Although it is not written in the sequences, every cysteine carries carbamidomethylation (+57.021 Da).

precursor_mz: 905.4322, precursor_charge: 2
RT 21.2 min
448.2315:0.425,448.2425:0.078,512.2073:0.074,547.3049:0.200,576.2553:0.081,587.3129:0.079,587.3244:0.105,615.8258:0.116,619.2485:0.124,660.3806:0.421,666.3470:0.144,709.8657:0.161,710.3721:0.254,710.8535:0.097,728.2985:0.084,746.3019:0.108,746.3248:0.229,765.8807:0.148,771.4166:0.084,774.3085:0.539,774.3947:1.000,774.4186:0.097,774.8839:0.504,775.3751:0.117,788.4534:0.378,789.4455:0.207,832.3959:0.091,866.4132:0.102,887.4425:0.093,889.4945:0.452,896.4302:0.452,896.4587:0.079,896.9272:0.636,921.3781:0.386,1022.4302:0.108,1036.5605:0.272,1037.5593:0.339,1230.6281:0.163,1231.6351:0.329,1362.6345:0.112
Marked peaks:
y_3+ 448.2315
y_4+ 547.3049
y_5+ 660.3806
y_6+ 788.4534
y_7+ 889.4945
y_8+ 1036.5605
y_9++ 587.3129
y_10+ 1230.6281
y_10++ 615.8258
y_11++ 666.3470
y_12++ 709.8657
y_13++ 774.3947
b_7+ 774.3085
b_8+ 921.3781
b_9+ 1022.4302
b_12+ 1362.6345
y_6-NH3+ 771.4166
y_13-NH3++ 765.8807
p-H2O++ 896.4302
p-NH3++ 896.9272
y_12++ iso1 710.3721
y_8+ iso1 1037.5593
Best candidate: FDESTGHFTQLVWSR
Conf.: 99%
Competing matches: n/a
Mods: none
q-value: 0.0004
Neutral mass: 1808.850 Da

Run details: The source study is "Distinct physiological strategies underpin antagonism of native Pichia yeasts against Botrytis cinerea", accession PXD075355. The study covers Pichia kudriavzevii and Pichia kluyveri. Sample conditions: material: cells from culture; treatment: mono-culture. enzyme=trypsin. The instrument in this experiment was timsTOF Pro.